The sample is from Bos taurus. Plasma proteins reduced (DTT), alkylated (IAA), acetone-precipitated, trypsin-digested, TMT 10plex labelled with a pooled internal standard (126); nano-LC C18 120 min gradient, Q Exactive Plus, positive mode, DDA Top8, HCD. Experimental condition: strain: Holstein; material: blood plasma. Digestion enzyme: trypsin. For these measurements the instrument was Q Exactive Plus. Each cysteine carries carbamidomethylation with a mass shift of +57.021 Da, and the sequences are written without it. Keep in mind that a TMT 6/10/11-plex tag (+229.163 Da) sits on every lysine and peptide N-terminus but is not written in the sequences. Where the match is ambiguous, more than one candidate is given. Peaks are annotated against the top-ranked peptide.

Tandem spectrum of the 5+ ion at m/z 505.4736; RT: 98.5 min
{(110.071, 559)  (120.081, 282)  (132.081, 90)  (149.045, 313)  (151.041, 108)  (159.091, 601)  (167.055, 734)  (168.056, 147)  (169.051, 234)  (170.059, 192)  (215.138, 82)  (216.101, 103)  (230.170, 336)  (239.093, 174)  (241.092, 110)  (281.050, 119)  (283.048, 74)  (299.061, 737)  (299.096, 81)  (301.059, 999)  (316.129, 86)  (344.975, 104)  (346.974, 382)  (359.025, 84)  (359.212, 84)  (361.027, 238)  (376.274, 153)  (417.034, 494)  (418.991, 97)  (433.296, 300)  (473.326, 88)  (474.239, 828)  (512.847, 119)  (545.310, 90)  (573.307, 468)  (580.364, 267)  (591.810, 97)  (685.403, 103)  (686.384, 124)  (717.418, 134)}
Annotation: {"immonium H": 110.071, "immonium F": 120.081, "immonium W": 159.091, "tag ion": 230.170, "b(1)": 359.212, "y(1)": 376.274, "y(2)": 433.296, "b(2)": 474.239, "a(3)": 545.310, "b(3)": 573.307, "y(3)": 580.364, "y(8)^2": 591.810, "b(4)": 686.384, "y(4)": 717.418}
Best hit: EDVIWELLNHAQEHFGK
Certainty: confident
Lower-ranked matches: none
Formula: C110[13C]8H177N27[15N]2O32 | Calculated monoisotopic mass: 2522.3324 Da | Explained intensity: 42% | Protein's organism: Bos taurus | Order taken from the database: W5-N9, H10-E13